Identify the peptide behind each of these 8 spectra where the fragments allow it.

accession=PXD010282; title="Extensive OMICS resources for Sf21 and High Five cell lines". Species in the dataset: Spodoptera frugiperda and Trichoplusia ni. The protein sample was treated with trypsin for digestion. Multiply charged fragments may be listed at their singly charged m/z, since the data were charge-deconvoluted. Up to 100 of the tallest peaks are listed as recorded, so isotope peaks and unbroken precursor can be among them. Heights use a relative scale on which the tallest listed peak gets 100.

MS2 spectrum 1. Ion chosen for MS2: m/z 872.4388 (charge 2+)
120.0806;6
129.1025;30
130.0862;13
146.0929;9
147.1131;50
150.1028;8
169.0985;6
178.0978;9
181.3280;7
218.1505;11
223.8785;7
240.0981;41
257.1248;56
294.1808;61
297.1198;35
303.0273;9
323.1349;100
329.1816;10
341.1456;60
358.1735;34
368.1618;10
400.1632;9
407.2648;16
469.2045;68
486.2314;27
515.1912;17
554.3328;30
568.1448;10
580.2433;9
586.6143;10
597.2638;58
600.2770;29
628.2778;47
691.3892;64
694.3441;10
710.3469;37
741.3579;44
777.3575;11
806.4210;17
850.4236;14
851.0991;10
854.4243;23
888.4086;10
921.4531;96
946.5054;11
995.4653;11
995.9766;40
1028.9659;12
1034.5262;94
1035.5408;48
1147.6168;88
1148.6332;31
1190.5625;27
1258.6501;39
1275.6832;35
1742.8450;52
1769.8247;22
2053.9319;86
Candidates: no peptide assigned

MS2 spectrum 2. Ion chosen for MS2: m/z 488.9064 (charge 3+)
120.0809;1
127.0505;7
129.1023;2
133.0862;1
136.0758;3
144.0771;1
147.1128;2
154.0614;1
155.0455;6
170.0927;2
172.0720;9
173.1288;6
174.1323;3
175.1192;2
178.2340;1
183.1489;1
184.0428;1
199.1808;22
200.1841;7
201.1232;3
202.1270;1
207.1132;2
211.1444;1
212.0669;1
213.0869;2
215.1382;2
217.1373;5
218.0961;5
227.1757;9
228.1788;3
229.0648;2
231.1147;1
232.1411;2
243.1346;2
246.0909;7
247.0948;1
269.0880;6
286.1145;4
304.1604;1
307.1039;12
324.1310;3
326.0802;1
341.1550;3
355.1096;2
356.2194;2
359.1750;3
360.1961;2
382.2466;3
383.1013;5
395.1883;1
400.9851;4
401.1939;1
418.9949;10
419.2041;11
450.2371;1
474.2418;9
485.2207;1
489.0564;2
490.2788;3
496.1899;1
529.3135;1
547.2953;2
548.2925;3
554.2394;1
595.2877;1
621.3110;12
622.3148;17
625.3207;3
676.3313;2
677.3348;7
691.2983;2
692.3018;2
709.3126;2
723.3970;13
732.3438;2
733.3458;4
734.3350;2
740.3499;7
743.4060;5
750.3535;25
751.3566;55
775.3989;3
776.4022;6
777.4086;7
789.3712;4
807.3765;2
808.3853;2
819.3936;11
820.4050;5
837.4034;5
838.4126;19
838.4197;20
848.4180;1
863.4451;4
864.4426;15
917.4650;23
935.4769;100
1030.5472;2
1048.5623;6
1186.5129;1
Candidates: no reliable match

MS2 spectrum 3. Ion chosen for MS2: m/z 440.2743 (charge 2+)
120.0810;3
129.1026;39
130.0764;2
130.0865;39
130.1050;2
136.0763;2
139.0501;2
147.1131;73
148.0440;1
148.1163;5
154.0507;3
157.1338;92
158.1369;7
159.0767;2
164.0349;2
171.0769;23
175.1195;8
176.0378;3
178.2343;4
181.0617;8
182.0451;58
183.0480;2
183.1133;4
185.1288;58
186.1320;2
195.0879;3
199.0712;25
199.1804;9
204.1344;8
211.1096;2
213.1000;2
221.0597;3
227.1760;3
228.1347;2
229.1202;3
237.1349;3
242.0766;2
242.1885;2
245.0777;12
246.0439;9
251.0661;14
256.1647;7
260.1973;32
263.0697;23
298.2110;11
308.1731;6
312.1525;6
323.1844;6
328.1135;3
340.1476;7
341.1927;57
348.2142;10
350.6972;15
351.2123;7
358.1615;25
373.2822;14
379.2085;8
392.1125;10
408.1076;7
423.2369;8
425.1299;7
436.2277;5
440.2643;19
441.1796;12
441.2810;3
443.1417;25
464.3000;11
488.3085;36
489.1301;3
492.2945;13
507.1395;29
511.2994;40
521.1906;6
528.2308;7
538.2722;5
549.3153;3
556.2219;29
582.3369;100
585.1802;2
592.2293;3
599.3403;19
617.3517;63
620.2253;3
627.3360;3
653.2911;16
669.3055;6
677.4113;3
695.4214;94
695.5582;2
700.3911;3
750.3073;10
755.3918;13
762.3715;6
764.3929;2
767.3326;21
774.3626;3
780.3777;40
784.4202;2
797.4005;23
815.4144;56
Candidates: {"ALLAAVHGK": "75%"}
Matched peaks: 129.1026 = y(1)-H2O | 130.0865 = y(1)-NH3 | 130.1050 = y(1)-H2O M+1 | 147.1131 = y(1) | 148.1163 = y(1) M+1 | 157.1338 = a(2) | 158.1369 = a(2) M+1 | 185.1288 = b(2) | 186.1320 = b(2) M+1 | 204.1344 = y(2) | 256.1647 = internal LAA | 298.2110 = b(3) | 308.1731 = internal AVH | 323.1844 = y(3)-H2O | 341.1927 = y(3) | 348.2142 = y(7) 2+ | 379.2085 = internal AAVH | 423.2369 = y(4)-NH3 | 511.2994 = y(5) | 582.3369 = y(6) | 695.4214 = y(7)

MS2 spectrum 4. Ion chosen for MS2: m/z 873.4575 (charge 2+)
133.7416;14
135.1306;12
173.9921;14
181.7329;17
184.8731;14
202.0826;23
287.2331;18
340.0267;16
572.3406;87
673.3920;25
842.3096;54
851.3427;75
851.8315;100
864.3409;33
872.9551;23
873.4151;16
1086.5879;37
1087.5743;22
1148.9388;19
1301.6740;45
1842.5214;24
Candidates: {"TLTEDVLKSVNDHFK": "60%"}
Matched peaks: 1086.5879 = b(10) | 1087.5743 = y(9) | 1301.6740 = y(11)

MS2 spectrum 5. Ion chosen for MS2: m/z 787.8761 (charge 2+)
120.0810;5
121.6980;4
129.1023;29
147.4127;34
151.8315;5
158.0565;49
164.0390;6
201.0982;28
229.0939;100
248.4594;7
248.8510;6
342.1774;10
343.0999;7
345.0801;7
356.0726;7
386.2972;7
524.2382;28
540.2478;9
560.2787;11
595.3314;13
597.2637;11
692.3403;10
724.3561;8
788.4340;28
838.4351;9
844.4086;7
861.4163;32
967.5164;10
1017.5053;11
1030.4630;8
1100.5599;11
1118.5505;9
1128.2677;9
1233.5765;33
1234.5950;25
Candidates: none found

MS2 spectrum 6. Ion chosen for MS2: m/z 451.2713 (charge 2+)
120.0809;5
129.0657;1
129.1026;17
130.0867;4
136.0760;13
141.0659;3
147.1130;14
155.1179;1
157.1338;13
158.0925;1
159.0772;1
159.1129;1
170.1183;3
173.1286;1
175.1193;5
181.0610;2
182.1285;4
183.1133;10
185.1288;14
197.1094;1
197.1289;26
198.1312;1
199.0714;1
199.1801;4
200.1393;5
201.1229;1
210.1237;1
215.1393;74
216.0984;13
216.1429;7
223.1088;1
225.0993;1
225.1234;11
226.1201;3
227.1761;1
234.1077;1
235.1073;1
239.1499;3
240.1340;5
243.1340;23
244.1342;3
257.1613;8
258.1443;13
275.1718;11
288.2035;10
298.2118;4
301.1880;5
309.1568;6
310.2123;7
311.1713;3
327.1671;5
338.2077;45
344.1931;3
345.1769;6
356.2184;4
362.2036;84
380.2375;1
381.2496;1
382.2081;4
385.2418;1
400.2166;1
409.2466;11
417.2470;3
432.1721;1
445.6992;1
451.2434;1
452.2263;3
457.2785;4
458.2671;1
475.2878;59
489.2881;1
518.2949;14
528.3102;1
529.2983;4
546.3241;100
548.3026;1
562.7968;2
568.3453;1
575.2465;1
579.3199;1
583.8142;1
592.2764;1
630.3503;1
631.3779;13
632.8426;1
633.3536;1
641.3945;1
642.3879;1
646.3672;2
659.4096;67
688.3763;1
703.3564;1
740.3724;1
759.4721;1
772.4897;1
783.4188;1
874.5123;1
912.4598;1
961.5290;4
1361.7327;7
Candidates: {"ELLAISQK": "99%"}
Matched peaks: 129.1026 = y(1)-H2O | 130.0867 = y(1)-NH3 | 147.1130 = y(1) | 157.1338 = internal LA-CO | 173.1286 = internal IS-CO | 183.1133 = internal IS-H2O | 185.1288 = internal LA | 199.1801 = internal LL-CO | 201.1229 = internal IS | 215.1393 = a(2) | 216.0984 = internal SQ | 216.1429 = a(2) M+1 | 225.1234 = b(2)-H2O | 227.1761 = internal LL | 243.1340 = b(2) | 257.1613 = y(2)-H2O | 258.1443 = y(2)-NH3 | 275.1718 = y(2) | 298.2118 = internal LLA | 338.2077 = b(3)-H2O | 344.1931 = y(3)-H2O | 345.1769 = y(3)-NH3 | 356.2184 = b(3) | 362.2036 = y(3) | 385.2418 = internal LAIS | 400.2166 = internal AISQ | 409.2466 = b(4)-H2O | 457.2785 = y(4)-H2O | 475.2878 = y(4) | 528.3102 = y(5)-H2O | 529.2983 = y(5)-NH3 | 546.3241 = y(5) | 641.3945 = y(6)-H2O | 642.3879 = y(6)-NH3 | 659.4096 = y(6) | 772.4897 = y(7)

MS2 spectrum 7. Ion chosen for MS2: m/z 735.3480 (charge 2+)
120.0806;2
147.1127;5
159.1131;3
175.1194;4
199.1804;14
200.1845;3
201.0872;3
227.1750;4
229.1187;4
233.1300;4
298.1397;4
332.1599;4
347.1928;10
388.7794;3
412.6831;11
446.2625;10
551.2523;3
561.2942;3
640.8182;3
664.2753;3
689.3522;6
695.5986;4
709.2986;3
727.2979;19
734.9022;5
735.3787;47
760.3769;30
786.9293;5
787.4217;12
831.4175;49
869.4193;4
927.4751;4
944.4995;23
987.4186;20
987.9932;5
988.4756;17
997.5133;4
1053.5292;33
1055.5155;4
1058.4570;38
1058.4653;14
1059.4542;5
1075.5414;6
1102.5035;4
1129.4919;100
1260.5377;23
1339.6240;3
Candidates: unassigned

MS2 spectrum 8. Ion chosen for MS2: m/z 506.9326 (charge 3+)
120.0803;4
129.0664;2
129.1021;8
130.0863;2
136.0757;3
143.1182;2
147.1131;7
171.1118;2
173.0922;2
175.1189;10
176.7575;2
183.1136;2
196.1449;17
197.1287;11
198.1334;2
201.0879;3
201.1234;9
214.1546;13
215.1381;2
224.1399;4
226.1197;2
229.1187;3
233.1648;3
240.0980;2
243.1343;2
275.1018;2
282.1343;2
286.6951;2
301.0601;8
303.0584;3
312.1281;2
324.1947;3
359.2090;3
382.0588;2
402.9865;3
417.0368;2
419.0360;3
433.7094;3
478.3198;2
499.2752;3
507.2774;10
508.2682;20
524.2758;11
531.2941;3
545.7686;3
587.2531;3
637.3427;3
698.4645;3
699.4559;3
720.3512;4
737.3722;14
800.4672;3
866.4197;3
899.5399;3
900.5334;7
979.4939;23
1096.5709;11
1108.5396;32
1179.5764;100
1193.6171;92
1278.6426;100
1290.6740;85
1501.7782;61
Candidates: none found